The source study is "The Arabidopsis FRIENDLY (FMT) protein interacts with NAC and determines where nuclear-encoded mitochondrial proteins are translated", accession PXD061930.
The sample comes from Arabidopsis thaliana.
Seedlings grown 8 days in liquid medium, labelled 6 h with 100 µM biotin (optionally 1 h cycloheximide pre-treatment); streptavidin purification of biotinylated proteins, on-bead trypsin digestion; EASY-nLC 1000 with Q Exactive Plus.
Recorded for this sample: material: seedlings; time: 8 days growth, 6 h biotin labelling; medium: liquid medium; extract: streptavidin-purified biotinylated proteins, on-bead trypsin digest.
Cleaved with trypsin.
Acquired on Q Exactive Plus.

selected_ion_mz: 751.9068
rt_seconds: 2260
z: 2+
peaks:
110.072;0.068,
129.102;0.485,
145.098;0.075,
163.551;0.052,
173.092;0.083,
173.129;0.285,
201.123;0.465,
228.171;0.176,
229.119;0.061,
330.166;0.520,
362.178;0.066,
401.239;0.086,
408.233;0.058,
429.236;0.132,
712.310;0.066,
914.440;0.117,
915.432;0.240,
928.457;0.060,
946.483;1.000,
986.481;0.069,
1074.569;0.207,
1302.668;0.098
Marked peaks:
* 129.102 = y1-H2O
* 173.129 = a2
* 201.123 = b2
* 228.171 = y2-H2O
* 229.119 = internal VE
* 330.166 = b3
* 401.239 = a4
* 429.236 = b4
* 928.457 = y9-H2O
* 946.483 = y9
* 1074.569 = y10
* 1302.668 = y12
Candidate sequences:
1. TVEVKPASEQSTVK [highly likely]
Mods: none
Formula: C64H111N17O24
Precursor error: +0.2 ppm
Matched intensity: 80%
Neutral mass: 1501.799 Da
Order not fixed by the main ion series: T1-V2, P6-K14